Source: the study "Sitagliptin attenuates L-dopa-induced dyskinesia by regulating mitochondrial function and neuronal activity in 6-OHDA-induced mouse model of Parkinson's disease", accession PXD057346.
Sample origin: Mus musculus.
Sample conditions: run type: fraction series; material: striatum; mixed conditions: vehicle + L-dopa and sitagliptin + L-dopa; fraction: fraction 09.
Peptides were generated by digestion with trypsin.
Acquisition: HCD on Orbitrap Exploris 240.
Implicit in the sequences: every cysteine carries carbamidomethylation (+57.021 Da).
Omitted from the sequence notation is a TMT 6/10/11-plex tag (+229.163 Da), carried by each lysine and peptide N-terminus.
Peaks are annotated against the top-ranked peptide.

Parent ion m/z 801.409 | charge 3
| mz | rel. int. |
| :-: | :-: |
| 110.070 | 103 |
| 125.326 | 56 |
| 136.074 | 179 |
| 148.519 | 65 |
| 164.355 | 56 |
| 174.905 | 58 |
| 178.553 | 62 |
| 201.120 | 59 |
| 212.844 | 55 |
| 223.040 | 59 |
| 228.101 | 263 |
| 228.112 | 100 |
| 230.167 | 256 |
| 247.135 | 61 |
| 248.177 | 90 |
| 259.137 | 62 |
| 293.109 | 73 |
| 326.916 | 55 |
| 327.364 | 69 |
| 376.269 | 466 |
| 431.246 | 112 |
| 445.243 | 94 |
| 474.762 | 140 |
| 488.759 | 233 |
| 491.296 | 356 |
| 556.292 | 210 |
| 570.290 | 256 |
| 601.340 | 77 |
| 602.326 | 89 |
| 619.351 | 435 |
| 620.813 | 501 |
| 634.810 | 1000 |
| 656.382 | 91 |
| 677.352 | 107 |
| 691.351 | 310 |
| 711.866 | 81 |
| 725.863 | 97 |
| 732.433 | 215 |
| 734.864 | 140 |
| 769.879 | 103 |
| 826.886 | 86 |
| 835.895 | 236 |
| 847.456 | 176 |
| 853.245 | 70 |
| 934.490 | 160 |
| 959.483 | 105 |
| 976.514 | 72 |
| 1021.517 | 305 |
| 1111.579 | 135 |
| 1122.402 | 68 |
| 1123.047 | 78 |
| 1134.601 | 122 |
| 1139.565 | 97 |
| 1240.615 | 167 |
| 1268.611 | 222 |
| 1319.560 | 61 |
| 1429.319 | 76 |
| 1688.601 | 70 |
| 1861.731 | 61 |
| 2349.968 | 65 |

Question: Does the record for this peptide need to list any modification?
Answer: No, none to report.

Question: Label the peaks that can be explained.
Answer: y1 = 376.269, y2 = 491.296, y3 = 619.351, y4 = 732.433, y5 = 847.456, y6 = 934.490, y7 = 1021.517, y8 = 1134.601, b6++ = 445.243, b7 = 976.514, b7++ = 488.759, b8 = 1139.565, b8++ = 570.290, b9 = 1268.611, b9++ = 634.810, b10++ = 691.351, b11++ = 734.864, b13++ = 835.895, y3-H2O = 601.340, y3-NH3 = 602.326, b4-NH3 = 656.382, b7-NH3 = 959.483, b11-H2O++ = 725.863, b13-H2O++ = 826.886, a8 = 1111.579, a9 = 1240.615, int. SL = 201.120, int. YE = 293.109, immonium Y = 136.074, tag ion = 230.167

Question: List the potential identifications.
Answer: SRSLSESYELSSDLQDK
Assignment confidence: confident, 99%

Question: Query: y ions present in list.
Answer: y1, y2, y3, y4, y5, y6, y7 and y8.

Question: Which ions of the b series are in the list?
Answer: b6, b7, b8, b9, b10, b11 and b13.

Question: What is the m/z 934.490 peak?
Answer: Assignment for m/z 934.490: y6, i.e. the last 6 residues (SDLQDK), charge 1+.